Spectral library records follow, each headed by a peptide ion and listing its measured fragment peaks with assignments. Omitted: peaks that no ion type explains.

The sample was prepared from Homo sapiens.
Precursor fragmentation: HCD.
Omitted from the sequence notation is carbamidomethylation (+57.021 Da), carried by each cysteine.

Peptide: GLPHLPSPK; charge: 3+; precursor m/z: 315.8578
mz:110.072 int:18 imm H,
mz:129.104 int:12 y1-H2O,
mz:130.088 int:4 y1-NH3,
mz:143.119 int:100 a2,
mz:147.114 int:10 y1,
mz:171.114 int:9 b2,
mz:207.125 int:11 int. PH-CO,
mz:223.157 int:13 int. HL-CO,
mz:226.156 int:12 y2-H2O,
mz:235.120 int:85 int. PH,
mz:244.167 int:45 y2,
mz:251.152 int:15 int. HL,
mz:298.181 int:4 int. LPS,
mz:331.200 int:11 y3,
mz:339.703 int:25 y6^2,
mz:348.204 int:14 int. LPH,
mz:388.228 int:20 y7^2,
mz:410.242 int:11 y4-H2O,
mz:428.253 int:33 y4,
mz:435.239 int:5 int. HLPS,
mz:532.292 int:10 int. PHLPS,
mz:541.338 int:32 y5,
mz:678.397 int:11 y6
Confidence in the match: 99%

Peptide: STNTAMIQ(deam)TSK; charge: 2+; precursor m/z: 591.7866
mz:129.102 int:29 y1-H2O,
mz:130.086 int:11 y1-NH3,
mz:147.113 int:27 y1,
mz:161.092 int:71 a2,
mz:171.076 int:39 b2-H2O,
mz:188.103 int:25 int. TN-CO,
mz:189.087 int:64 b2,
mz:198.087 int:15 int. TN-H2O,
mz:216.098 int:46 int. TN,
mz:234.145 int:23 y2,
mz:285.119 int:16 b3-H2O,
mz:287.135 int:10 int. NTA,
mz:303.130 int:8 b3,
mz:335.192 int:48 y3,
mz:386.167 int:17 b4-H2O,
mz:404.178 int:15 b4,
mz:446.225 int:15 y4-H2O,
mz:457.204 int:12 b5-H2O,
mz:464.235 int:49 y4,
mz:488.742 int:19 y9-H2O^2,
mz:489.238 int:22 y9-NH3^2,
mz:577.319 int:54 y5,
mz:582.783 int:10 parent-H2O^2,
mz:708.359 int:99 y6,
mz:779.396 int:100 y7,
mz:880.444 int:62 y8,
mz:976.477 int:19 y9-H2O,
mz:977.466 int:26 y9-NH3,
mz:994.487 int:74 y9
Confidence in the match: 99%

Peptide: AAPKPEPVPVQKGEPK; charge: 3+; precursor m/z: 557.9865
mz:129.102 int:40 y1-H2O,
mz:130.086 int:9 y1-NH3,
mz:143.082 int:13 b2,
mz:147.113 int:19 y1,
mz:169.134 int:21 int. PV-CO,
mz:197.129 int:8 int. PV,
mz:226.156 int:42 y2-H2O,
mz:227.103 int:11 int. PE,
mz:244.166 int:100 y2,
mz:325.187 int:8 int. PVQ,
mz:346.192 int:14 b7^2,
mz:430.230 int:9 y4,
mz:441.757 int:39 y8^2,
mz:452.251 int:13 int. PKPE,
mz:549.304 int:20 b11-NH3^2,
mz:594.326 int:48 b6,
mz:639.347 int:21 int. PVQKGE,
mz:648.371 int:20 int. PKPEPV,
mz:652.865 int:21 y12^2,
mz:686.383 int:15 y6,
mz:765.440 int:8 y14^2,
mz:785.452 int:9 y7,
mz:790.448 int:26 b8,
mz:882.505 int:73 y8
Confidence in the match: 99%

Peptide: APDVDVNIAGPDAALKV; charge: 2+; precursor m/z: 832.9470
mz:141.102 int:41 a2,
mz:169.097 int:33 b2,
mz:185.129 int:28 int. IA,
mz:213.087 int:58 int. PD,
mz:229.155 int:55 y2-NH3,
mz:246.181 int:62 y2,
mz:284.124 int:86 b3,
mz:312.155 int:33 int. PDV,
mz:355.161 int:30 int. PDAA,
mz:355.198 int:50 a4,
mz:383.193 int:30 b4,
mz:427.182 int:50 int. PDVD,
mz:498.220 int:61 b5,
mz:711.329 int:30 b7,
mz:770.442 int:72 y8,
mz:824.419 int:33 b8,
mz:841.479 int:100 y9,
mz:954.564 int:35 y10,
mz:1068.606 int:91 y11,
mz:1167.680 int:34 y12,
mz:1282.702 int:72 y13
Confidence in the match: 99%